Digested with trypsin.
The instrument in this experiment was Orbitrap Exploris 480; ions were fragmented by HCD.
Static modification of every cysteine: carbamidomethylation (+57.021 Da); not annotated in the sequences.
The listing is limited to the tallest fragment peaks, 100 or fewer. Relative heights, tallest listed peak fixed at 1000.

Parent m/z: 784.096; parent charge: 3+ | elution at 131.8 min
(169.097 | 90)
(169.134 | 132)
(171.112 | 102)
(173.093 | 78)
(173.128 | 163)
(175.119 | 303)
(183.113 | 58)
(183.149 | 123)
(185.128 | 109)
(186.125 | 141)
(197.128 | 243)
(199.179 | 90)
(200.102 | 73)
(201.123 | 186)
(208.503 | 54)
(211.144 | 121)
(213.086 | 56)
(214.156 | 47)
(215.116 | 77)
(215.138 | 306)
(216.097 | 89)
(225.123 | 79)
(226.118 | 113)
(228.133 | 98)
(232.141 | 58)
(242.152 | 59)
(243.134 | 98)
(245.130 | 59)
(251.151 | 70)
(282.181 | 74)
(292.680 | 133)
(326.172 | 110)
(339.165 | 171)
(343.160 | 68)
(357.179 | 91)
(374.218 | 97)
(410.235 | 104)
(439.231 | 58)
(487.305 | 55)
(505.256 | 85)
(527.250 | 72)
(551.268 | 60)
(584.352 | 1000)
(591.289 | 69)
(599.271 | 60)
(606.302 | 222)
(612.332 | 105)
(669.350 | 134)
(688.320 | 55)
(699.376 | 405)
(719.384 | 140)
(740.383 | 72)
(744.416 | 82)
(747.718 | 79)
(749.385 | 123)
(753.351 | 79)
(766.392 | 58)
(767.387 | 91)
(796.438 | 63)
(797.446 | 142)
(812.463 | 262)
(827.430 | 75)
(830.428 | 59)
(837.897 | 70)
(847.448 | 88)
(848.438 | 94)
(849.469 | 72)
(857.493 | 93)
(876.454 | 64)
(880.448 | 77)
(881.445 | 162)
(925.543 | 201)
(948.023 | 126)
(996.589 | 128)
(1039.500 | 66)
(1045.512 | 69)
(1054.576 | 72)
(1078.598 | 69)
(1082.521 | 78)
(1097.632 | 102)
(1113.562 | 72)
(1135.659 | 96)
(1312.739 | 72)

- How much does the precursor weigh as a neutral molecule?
  Mass (neutral) 2349.266 Da, computed as (m/z − 1.00728) × 3.

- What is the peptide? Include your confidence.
  ELNVNTRPDTLTALLDPIAAGR
How sure: 99%
Other possibilities: n/a

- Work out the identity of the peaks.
  173.093 is int. TA | 175.119 is y1 | 183.149 is int. PI-CO | 185.128 is int. AL | 200.102 is int. AAG | 211.144 is int. PI | 213.086 is int. PD | 215.116 is y2-NH3 | 215.138 is a2 | 216.097 is int. NT | 225.123 is b2-H2O | 228.133 is int. LN | 232.141 is y2 | 243.134 is b2 | 282.181 is int. PIA | 292.680 is y6++ | 326.172 is int. LDP | 339.165 is b3-H2O | 357.179 is b3 | 374.218 is y4 | 487.305 is y5 | 584.352 is y6 | 669.350 is b12-NH3++ | 699.376 is y7 | 812.463 is y8 | 827.430 is b7 | 925.543 is y9 | 948.023 is y18++ | 996.589 is y10 | 1039.500 is b9 | 1054.576 is y20++ | 1097.632 is y11

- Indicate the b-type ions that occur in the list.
  b2, b3, b7 and b9.

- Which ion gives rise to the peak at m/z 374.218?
  Assignment for m/z 374.218: y4, i.e. the last 4 residues (AAGR), charge 1+.